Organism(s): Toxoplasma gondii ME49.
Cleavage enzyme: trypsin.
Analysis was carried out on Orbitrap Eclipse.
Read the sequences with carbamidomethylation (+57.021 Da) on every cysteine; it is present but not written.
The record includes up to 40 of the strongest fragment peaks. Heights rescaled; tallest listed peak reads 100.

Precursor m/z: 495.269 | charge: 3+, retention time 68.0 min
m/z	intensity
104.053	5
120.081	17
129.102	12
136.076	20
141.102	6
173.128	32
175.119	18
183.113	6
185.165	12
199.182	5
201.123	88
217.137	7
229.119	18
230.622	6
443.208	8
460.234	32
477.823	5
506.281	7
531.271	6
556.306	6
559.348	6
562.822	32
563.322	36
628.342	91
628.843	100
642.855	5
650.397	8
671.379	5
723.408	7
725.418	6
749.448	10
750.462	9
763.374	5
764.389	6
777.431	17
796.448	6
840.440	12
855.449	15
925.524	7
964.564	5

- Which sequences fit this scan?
  DLMIRPNIAPGMR [0.99]

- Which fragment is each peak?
  175.119 y1; 460.234 y4; 230.622 y4^2; 531.271 y5; 855.449 y8; 506.281 y9^2; 562.822 y10^2; 628.342 y11^2; 229.119 b2; 840.440 b7; 443.208 y4-NH3; 201.123 a2; 104.053 Imm-M; 563.322 y10^2 isotope; 628.843 y11^2 isotope

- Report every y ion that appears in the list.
  y1, y4, y5, y8, y9, y10 and y11.

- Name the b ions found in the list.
  b2 and b7.